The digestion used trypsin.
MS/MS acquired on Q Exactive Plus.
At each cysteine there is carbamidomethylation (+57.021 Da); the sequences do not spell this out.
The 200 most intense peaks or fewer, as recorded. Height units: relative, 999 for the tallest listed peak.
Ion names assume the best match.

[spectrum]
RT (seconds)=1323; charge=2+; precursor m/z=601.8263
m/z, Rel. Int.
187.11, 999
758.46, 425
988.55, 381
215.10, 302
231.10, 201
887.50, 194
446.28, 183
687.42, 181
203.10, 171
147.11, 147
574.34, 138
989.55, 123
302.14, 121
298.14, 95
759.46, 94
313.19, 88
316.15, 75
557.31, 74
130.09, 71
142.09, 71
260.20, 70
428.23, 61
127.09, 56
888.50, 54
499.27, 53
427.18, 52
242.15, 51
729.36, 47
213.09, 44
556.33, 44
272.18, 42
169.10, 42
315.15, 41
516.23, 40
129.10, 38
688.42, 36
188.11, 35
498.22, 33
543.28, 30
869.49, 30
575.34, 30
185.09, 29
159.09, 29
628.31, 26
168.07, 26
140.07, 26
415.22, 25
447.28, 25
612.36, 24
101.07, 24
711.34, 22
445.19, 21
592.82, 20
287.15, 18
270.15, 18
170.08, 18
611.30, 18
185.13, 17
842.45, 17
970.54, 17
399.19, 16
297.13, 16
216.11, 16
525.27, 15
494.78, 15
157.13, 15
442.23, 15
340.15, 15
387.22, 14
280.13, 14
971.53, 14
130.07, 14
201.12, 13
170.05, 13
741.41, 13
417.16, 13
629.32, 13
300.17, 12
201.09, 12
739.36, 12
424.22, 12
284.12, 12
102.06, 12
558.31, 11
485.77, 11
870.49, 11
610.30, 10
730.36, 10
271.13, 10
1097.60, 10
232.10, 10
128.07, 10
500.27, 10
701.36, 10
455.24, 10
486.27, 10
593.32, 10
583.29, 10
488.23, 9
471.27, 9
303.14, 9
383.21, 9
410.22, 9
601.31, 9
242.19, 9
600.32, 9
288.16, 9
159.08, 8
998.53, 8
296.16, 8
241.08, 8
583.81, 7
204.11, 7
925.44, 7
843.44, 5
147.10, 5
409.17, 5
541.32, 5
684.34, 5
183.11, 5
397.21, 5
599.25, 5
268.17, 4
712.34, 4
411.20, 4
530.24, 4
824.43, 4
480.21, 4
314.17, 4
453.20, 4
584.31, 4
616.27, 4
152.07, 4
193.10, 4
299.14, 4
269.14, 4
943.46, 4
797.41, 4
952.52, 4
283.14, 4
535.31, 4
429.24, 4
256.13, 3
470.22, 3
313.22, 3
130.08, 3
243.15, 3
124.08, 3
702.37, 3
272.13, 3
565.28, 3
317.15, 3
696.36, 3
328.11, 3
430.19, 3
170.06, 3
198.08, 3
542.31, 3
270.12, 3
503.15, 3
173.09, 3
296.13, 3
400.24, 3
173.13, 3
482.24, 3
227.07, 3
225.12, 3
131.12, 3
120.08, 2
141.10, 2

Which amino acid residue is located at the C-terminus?
Lysine, symbol K.

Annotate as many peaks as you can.
y_1 = 147.11; y_2 = 260.20; y_3 = 446.28; y_4 = 574.34; y_5 = 687.42; y_6 = 758.46; y_7 = 887.50; y_8 = 988.55; y_8^2 = 494.78; b_2 = 215.10; b_3 = 316.15; b_4 = 445.19; b_5 = 516.23; b_8 = 943.46; y_1-H2O = 129.10; y_1-NH3 = 130.09; y_2-H2O = 242.19; y_4-H2O = 556.33; y_4-NH3 = 557.31; y_7-H2O = 869.49; y_8-H2O = 970.54; y_8-NH3 = 971.53; y_8-H2O^2 = 485.77; y_9-H2O^2 = 535.31; b_3-H2O = 298.14; b_4-H2O = 427.18; b_5-H2O = 498.22; b_6-H2O = 611.30; b_7-H2O = 739.36; b_8-H2O = 925.44; a_2 = 187.11; a_3 = 288.16; prec-H2O^2 = 592.82; internal-AI-CO = 157.13; internal-EA-CO = 173.09; internal-VT-CO = 173.13; internal-VT-H2O = 183.11; internal-AI = 185.13; internal-EA = 201.09; internal-VT = 201.12; internal-TE-CO = 203.10; internal-TE-H2O = 213.09; internal-TE = 231.10; internal-IQ = 242.15; internal-WI-CO = 272.18; internal-TEA-H2O = 284.12; internal-QW-CO = 287.15; internal-EAI-H2O = 296.16; internal-WI = 300.17; internal-TEA = 302.14; internal-AIQ = 313.19; internal-EAI = 314.17; internal-QW = 315.15; internal-TEAI = 415.22; internal-IQW = 428.23; internal-EAIQ = 442.23; internal-AIQW = 499.27; internal-IQWI = 541.32; Q immonium = 101.07; E immonium = 102.06; W immonium = 159.09; a_2 isotope = 188.11; internal-TE-CO isotope = 204.11; b_2 isotope = 216.11; internal-TE isotope = 232.10; internal-IQ isotope = 243.15; b_3-H2O isotope = 299.14; internal-TEA isotope = 303.14; b_3 isotope = 317.15; y_3 isotope = 447.28; y_8-H2O^2 isotope = 486.27; internal-AIQW isotope = 500.27; y_4-NH3 isotope = 558.31; y_4 isotope = 575.34; prec-H2O^2 isotope = 593.32; y_5 isotope = 688.42; y_6 isotope = 759.46; y_7-H2O isotope = 870.49; y_7 isotope = 888.50; y_8 isotope = 989.55

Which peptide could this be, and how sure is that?
* DVTEAIQWIK: confident, 99%